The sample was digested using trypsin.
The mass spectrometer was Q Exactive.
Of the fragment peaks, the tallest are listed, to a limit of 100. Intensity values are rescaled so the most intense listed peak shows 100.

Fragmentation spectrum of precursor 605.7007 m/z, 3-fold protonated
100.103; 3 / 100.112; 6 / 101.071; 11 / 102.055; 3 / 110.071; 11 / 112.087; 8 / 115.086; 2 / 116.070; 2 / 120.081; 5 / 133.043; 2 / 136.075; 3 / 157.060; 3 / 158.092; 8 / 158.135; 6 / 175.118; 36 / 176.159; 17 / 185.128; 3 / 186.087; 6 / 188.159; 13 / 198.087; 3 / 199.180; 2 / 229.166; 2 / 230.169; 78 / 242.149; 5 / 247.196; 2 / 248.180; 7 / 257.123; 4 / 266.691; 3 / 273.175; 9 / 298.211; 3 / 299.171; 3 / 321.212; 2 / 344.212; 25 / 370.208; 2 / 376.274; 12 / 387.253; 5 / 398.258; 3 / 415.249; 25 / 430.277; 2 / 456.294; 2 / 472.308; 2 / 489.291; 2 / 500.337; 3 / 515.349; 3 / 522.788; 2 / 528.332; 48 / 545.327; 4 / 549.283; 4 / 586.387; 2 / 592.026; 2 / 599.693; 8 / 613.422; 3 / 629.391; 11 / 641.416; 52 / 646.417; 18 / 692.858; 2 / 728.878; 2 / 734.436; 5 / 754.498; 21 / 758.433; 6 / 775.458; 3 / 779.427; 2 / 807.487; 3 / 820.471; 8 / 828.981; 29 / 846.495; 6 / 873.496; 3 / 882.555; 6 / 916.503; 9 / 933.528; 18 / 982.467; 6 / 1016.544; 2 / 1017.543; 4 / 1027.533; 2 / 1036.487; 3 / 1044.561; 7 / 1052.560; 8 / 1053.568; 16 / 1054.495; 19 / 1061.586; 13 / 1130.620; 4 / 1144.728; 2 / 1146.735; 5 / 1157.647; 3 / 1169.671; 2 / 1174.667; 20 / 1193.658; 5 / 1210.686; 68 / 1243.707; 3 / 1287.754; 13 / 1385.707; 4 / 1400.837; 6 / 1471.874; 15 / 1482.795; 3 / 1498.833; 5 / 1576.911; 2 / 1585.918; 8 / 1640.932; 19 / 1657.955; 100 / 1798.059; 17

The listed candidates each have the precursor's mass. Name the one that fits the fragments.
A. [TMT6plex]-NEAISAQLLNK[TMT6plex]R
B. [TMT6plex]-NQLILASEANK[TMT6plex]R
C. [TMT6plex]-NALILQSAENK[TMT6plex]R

The answer is C, [TMT6plex]-NALILQSAENK[TMT6plex]R.

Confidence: almost certain
Labelled peaks: imm Q (101.071), imm E (102.055), imm R-NH3 (112.087), y1-NH3 (158.092), y1 (175.118), intact tag (230.169), y2^2 (266.691), internal ALI (298.211), b1 (344.212), a2 (387.253), b2 (415.249), a3 (500.337), y2-NH3 (515.349), y7-NH3^2 (522.788), b3 (528.332), prec-H2O^3 (599.693), a4 (613.422), y3-NH3 (629.391), b4 (641.416), y3 (646.417), b5 (754.498), y4-NH3 (758.433), y4 (775.458), y5 (846.495), b6 (882.555), y6-NH3 (916.503), y6 (933.528), y7-NH3 (1044.561), y7 (1061.586), y8-NH3 (1157.647), b9 (1169.671), y8 (1174.667), y9 (1287.754), y10 (1400.837), y11 (1471.874)